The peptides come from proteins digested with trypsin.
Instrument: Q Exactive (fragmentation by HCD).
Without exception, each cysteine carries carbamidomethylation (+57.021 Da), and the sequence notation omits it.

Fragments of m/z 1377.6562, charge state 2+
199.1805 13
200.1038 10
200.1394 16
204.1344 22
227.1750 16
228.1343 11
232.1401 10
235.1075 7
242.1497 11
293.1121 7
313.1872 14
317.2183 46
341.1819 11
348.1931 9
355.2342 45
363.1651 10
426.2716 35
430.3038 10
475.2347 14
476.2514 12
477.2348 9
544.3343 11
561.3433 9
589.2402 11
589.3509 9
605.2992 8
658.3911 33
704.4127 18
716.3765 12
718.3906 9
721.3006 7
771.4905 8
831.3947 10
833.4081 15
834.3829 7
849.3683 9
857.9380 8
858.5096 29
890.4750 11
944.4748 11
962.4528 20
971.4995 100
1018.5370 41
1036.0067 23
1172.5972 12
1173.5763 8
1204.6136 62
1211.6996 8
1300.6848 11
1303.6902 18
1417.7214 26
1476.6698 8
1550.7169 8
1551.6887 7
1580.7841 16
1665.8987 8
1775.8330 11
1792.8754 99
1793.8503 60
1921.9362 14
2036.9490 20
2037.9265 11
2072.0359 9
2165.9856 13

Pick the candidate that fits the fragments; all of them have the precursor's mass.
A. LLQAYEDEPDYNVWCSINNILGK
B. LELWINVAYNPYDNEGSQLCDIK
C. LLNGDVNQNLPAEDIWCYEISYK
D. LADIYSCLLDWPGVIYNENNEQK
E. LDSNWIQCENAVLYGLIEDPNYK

A
Series b and y, matched ions: 21 for A, 0 for B, 2 for C, 0 for D and 0 for E.

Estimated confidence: 99%
Peak identities: 204.1344 -> y2 +GK | 317.2183 -> y3 +L | 430.3038 -> y4 +I | 658.3911 -> y6 +NN | 858.5096 -> y8 +SI | 1018.5370 -> y9 +C | 1204.6136 -> y10 +W | 1303.6902 -> y11 +V | 1417.7214 -> y12 +N | 1580.7841 -> y13 +Y | 1792.8754 -> y15 +PD | 1921.9362 -> y16 +E | 2036.9490 -> y17 +D | 2165.9856 -> y18 +E | 227.1750 -> b2 +LL | 355.2342 -> b3 +Q | 426.2716 -> b4 +A | 718.3906 -> b6 +YE | 833.4081 -> b7 +D | 962.4528 -> b8 +E | 1550.7169 -> b13 | 1775.8330 -> y15-NH3 | 199.1805 -> a2 | 200.1038 -> QA internal | 200.1394 -> IN-CO internal | 228.1343 -> IN internal | 235.1075 -> AY internal | 242.1497 -> LQ internal | 293.1121 -> YE internal | 313.1872 -> LQA internal | 363.1651 -> QAY internal | 476.2514 -> LQAY internal